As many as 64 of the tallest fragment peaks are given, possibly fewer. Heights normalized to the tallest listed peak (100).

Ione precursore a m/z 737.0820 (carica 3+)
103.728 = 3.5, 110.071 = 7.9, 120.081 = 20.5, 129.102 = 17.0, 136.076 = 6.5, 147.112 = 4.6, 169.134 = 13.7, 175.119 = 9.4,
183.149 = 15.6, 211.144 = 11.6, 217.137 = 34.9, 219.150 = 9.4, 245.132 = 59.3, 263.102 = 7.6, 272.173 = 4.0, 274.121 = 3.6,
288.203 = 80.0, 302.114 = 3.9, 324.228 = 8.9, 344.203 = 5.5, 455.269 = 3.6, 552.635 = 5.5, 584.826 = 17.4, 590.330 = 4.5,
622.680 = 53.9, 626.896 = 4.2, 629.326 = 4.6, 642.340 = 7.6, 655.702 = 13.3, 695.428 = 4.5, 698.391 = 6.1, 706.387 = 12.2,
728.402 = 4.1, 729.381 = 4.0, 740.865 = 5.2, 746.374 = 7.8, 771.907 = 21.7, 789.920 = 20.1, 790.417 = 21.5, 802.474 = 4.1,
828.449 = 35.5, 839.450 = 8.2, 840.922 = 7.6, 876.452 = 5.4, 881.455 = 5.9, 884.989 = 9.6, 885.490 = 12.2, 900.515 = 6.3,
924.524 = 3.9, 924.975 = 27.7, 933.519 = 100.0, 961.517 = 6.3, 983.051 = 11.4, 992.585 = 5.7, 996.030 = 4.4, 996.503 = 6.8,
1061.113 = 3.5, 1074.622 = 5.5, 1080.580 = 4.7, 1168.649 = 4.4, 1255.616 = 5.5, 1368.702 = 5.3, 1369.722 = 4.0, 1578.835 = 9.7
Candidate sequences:
1. LMVPILMKDGLNVRPEDLR - high
PTMs: none
Chemical formula: C97H169N27O27S2
Calculated monoisotopic mass: 2208.2123 Da
Precursor error: +5.4 ppm
Bond coverage: 11 of 18
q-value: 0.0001
Species: Akkermansia muciniphila
Neutral mass: 2208.224 Da
Order taken from the database: L1-M2, G10-R14, P15-D17
Identified fragments: {"933.519": "y16++", "288.203": "y2+", "245.132": "b2+", "622.680": "y16+++", "828.449": "y14++", "217.137": "a2+", "771.907": "y13++", "584.826": "y10++", "183.149": "int PI-CO", "655.702": "y17+++", "885.490": "y15++ M+1", "706.387": "y12++", "211.144": "int PI", "983.051": "y17++", "884.989": "y15++", "175.119": "y1+", "324.228": "int PIL", "642.340": "y11++", "961.517": "b17++", "698.391": "int PILMKD", "344.203": "b3+", "629.326": "y5+", "1168.649": "y10+", "455.269": "b8-NH3++"}

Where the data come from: The origin of the sample is Akkermansia muciniphila ATCC BAA-835. Conditions of this sample: strain: MucT (ATCC BAA-835); material: cells; medium: basal medium; treatment: vehicle control; time: 12 h. Cleaved with trypsin. Data were collected with HCD fragmentation on Orbitrap Exploris 480.